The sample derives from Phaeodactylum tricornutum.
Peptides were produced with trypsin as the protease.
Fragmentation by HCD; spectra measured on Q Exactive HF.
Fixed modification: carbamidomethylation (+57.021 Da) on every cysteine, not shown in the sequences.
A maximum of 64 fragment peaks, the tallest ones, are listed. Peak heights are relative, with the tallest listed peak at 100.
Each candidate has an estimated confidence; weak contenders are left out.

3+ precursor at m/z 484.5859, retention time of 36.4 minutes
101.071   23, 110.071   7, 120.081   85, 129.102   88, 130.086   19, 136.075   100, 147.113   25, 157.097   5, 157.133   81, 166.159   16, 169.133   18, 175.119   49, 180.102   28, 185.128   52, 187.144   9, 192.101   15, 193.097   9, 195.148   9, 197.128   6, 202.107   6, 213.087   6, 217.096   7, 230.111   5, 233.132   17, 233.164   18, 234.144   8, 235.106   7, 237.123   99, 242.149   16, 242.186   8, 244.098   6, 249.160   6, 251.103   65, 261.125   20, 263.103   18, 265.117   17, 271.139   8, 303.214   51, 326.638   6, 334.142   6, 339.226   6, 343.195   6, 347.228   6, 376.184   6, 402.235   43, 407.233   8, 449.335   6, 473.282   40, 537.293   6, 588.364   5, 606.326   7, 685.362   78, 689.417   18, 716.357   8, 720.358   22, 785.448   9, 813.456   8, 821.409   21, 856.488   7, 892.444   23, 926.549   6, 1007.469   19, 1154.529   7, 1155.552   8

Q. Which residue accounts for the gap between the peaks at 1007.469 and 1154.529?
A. The match is phenylalanine (F): gap 147.060, residue mass 147.068.

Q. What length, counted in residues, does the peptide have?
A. It has 13 residues.

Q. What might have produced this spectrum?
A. {"IAIFDATNSTDKR": "99%"}

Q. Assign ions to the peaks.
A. imm. F = 120.08 | a2 = 157.13 | b2 = 185.13 | y2 = 303.21 | y1 = 175.12 | y8 = 892.44 | y6 = 720.36 | y7 = 821.41 | y9 = 1007.47 | y10 = 1154.53 | y5 = 606.33 | IFD internal = 376.18

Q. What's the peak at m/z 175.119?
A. The peak at m/z 175.119 is y1: the last residue (R), charge 1+.

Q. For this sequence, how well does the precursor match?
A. m/z (calc) = 484.5878; error = -3.9 ppm.

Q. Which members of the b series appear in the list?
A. b2.